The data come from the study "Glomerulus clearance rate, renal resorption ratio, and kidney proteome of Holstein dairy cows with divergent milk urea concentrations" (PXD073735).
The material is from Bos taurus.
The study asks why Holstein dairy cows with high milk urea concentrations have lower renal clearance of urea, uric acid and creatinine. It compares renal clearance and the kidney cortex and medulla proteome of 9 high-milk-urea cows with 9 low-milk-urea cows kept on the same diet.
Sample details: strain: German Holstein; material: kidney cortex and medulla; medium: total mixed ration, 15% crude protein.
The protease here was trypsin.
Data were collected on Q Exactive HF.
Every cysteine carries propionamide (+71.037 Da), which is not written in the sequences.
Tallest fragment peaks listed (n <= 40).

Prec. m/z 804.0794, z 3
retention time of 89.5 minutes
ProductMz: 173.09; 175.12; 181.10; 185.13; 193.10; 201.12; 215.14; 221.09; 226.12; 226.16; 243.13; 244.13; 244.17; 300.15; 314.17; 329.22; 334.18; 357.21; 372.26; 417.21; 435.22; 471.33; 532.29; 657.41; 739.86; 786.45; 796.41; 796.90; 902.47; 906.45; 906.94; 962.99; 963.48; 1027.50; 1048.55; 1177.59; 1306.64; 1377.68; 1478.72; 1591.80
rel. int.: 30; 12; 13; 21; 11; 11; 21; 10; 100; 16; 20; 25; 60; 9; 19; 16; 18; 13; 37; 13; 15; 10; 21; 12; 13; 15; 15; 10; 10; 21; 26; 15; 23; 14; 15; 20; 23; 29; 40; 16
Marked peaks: 226.12 -> b(3)-H2O | 244.17 -> y(2) | 1478.72 -> y(12) | 372.26 -> y(3) | 173.09 -> b(2) | 1377.68 -> y(11) | 906.94 -> y(15) 2+ 13C | 244.13 -> b(3) | 963.48 -> y(16) 2+ 13C | 1306.64 -> y(10) | 185.13 -> int(AI) | 215.14 -> int(LT) | 906.45 -> y(15) 2+ | 243.13 -> int(IE) | 1177.59 -> y(9) | 314.17 -> int(AIE) | 334.18 -> int(LGY) | 329.22 -> a(4) | 1591.80 -> y(13) | 226.16 -> y(2)-H2O | 435.22 -> int(GYLT) | 796.41 -> y(13) 2+ | 962.99 -> y(16) 2+ | 1048.55 -> y(8) | 786.45 -> y(6) | 1027.50 -> y(17) 2+ | 357.21 -> b(4) | 739.86 -> y(12) 2+ | 657.41 -> y(5) | 193.10 -> int(GY-CO) | 221.09 -> int(GY) | 471.33 -> y(4) | 300.15 -> int(ELG)
Assignment: ATAIELGYLTAEQ[Deamidated]FDEWVKPK 0.98
Elemental formula: C112H168N24O35; Theoretical neutral mass: 2409.2104 Da; Mass error: +2.5 ppm; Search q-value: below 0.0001; Precursor neutral mass: 2409.216 Da; Residues whose order the peaks leave open: A1-T2, G7-Y8, F14-D15, P20-K21